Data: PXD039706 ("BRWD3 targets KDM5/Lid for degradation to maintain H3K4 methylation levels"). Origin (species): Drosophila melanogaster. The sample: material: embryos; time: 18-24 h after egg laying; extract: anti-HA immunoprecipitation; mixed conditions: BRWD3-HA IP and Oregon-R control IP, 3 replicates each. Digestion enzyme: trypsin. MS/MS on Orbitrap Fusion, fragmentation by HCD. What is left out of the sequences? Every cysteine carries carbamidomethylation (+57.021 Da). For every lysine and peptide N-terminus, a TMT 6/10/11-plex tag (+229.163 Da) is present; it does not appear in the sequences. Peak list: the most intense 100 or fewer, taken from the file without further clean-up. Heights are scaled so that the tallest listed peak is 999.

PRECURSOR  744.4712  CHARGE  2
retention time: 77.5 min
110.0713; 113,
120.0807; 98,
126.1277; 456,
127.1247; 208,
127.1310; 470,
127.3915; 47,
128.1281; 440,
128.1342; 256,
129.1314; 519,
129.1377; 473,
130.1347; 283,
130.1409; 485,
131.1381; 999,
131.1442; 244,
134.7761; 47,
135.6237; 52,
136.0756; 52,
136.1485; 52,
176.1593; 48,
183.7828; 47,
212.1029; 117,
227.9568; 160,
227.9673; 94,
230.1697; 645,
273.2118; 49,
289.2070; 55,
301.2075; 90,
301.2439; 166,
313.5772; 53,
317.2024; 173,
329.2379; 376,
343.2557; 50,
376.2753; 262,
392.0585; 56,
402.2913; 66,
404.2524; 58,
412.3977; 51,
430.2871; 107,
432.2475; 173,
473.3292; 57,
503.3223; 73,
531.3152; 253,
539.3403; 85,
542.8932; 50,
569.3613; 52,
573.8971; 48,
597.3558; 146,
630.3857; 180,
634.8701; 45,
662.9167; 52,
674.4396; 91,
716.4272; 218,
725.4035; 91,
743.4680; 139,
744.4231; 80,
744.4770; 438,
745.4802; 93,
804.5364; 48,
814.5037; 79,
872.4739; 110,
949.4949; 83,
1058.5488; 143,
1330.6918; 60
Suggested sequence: AMVVLANAIK [99%]
PTMs: only the fixed ones
Formula: C62[13C]8H124N14[15N]2O16S
Calculated mass: 1486.9311 Da
Error: -2.2 ppm
Protein: Leucine-rich PPR motif-containing protein, mitochondrial (bsf, Q9VJ86)
Residues: 1334-1343
Observed mass: 1486.928 Da
Residues the ladder does not order: L5-A6, N7-I9
Fragment ions: 126.1277 (reporter ion) | 127.1247 (reporter ion) | 127.1310 (reporter ion) | 128.1281 (reporter ion) | 128.1342 (reporter ion) | 129.1314 (reporter ion) | 129.1377 (reporter ion) | 130.1347 (reporter ion) | 130.1409 (reporter ion) | 131.1381 (reporter ion) | 131.1442 (reporter ion) | 230.1697 (whole tag) | 273.2118 (a1+) | 301.2075 (b1+) | 376.2753 (y1+) | 404.2524 (a2+) | 432.2475 (b2+) | 503.3223 (a3+) | 531.3152 (b3+) | 630.3857 (b4+) | 674.4396 (y4+) | 744.4770 (prec++) | 814.5037 (b6+)